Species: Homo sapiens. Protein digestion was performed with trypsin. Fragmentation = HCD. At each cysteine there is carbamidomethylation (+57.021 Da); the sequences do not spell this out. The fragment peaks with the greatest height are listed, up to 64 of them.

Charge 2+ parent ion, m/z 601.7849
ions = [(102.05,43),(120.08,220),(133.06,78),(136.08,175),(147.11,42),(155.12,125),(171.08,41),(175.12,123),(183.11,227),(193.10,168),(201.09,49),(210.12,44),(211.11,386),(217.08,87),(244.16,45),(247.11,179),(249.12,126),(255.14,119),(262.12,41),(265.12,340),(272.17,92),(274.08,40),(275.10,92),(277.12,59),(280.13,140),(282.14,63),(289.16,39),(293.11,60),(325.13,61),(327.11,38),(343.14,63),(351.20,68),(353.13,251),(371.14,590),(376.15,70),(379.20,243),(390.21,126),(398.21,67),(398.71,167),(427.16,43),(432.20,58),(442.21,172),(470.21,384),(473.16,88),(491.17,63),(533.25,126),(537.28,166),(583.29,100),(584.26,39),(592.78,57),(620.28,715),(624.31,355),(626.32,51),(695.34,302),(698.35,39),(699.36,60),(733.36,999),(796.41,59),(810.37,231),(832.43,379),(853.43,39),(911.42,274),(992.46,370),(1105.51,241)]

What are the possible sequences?
(ac)-PACVISTCPR, near certain, 99%

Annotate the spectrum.
  175.12 y1
  183.11 a2
  193.10 b2-H2O
  211.11 b2
  255.14 y2-NH3
  272.17 y2
  343.14 a3
  353.13 b3-H2O
  371.14 b3
  432.20 y3
  442.21 a4
  470.21 b4
  533.25 y4
  583.29 b5
  592.78 precursor-H2O^2
  620.28 y5
  733.36 y6
  832.43 y7
  992.46 y8

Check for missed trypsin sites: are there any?
No, none.